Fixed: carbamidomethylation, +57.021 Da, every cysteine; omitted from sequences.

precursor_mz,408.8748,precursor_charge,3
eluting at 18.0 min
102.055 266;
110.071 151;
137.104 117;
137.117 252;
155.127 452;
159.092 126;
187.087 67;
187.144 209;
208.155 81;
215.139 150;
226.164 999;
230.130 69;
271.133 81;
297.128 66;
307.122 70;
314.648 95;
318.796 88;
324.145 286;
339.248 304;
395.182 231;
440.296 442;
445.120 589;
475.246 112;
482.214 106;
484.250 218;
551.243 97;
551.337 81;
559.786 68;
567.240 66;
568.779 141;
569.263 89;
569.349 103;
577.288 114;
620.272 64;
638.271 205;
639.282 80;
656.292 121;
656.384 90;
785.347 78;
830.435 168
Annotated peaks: 155.127 = y1, 226.164 = y2, 339.248 = y3, 440.296 = y4, 830.435 = y8, 484.250 = y9^2+, 577.288 = y10^2+, 395.182 = b3, 482.214 = b4, 137.117 = y1-H2O, 208.155 = y2-H2O, 475.246 = y9-H2O^2+, 568.779 = y10-NH3^2+, 638.271 = b6-H2O, 230.130 = a2, 187.144 = TI-CO internal, 215.139 = TI internal, 324.145 = WH internal, 102.055 = imm(E), 110.071 = imm(H), 159.092 = imm(W)
Possible sequences:
1) AWHSSSETIAK[Label:13C(6)15N(2)] - firm
Protein match: Alkyl hydroperoxide reductase C (ahpC, P0AE10)
Protein positions: 81-91
Measured neutral mass: 1223.603 Da
Order taken from the database: S5-E7

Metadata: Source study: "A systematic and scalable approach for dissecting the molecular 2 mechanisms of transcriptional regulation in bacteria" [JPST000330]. Biological source: Escherichia coli. Peptides were produced with trypsin as the protease. Acquired on LTQ Orbitrap Elite with HCD.